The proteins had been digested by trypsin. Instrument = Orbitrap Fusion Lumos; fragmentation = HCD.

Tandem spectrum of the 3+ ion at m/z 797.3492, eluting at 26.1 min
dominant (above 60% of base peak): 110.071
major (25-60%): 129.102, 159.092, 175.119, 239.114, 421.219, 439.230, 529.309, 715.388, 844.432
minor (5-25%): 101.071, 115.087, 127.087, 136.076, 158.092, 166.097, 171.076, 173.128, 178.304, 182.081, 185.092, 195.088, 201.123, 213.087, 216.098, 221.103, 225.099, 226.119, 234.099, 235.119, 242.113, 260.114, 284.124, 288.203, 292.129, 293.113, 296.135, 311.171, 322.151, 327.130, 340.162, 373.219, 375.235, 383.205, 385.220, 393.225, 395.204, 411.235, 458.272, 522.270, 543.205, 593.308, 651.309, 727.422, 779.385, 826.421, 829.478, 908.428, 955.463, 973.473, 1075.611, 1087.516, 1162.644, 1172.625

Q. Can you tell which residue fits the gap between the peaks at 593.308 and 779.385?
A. The difference is 186.077, which corresponds to tryptophan (W), residue mass 186.079.

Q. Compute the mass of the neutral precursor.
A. 2389.026 Da, obtained as 3 × (m/z − 1.00728).

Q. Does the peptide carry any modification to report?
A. Yes - oxidation on M18.

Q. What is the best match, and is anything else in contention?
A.
1. HTTVPDNTDGSNNEEWAM(ox)SLR	99%

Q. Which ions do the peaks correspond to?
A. y1 = 175.119, y2 = 288.203, y3 = 375.235, y4 = 522.270, y5 = 593.308, y6 = 779.385, y7 = 908.428, b2 = 239.114, b3 = 340.162, b4 = 439.230, b6 = 651.309, y1-NH3 = 158.092, y4-CH4SO = 458.272, y5-CH4SO = 529.309, y6-CH4SO = 715.388, y7-CH4SO = 844.432, y8-CH4SO = 973.473, y9-CH4SO = 1087.516, b2-H2O = 221.103, b3-H2O = 322.151, b4-H2O = 421.219, a4 = 411.235, int. TV-CO = 173.128, int. PD-CO = 185.092, int. TV = 201.123, int. PD = 213.087, int. NT = 216.098, int. PDN = 327.130, int. PDNTD = 543.205, imm H = 110.071, imm W = 159.092

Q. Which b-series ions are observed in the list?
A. b2, b3, b4 and b6.

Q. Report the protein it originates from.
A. Transferrin-like domain-containing protein (O3P69_000894, A0AAW0UVA1), residues 606 to 626.

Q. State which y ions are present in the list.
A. y1, y2, y3, y4, y5, y6 and y7.

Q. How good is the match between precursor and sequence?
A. Compared with the calculated m/z (797.3486), the error amounts to +0.7 ppm.